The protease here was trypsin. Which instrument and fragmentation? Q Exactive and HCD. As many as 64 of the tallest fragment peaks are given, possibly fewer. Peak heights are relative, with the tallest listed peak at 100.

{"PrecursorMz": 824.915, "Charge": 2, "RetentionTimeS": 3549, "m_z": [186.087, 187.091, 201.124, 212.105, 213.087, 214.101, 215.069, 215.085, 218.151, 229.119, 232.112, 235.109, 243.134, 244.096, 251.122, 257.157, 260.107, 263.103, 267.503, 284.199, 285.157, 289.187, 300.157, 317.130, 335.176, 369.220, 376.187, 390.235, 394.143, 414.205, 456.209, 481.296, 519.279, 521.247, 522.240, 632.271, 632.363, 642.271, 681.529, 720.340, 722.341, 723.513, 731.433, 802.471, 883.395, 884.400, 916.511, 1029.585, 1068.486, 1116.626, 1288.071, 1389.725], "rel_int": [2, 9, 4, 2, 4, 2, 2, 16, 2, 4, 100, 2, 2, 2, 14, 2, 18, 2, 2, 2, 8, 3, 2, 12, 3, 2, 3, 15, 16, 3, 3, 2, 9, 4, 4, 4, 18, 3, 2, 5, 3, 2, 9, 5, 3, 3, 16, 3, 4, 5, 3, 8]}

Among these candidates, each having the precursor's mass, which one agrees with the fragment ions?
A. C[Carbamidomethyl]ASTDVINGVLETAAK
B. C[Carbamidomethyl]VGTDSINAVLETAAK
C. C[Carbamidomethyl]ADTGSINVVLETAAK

Option B: C[Carbamidomethyl]VGTDSINAVLETAAK.

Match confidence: very high
Fragment assignments: 232.112: a2 | 632.363: y6 | 260.107: b2 | 916.511: y9 | 390.235: y4 | 317.130: b3 | 519.279: y5 | 731.433: y7 | 1389.725: y14 | 285.157: int. NAV | 802.471: y8 | 1116.626: y11 | 201.124: y2-NH3 | 289.187: y3 | 218.151: y2 | 186.087: int. NA | 243.134: int. LE | 284.199: int. AVL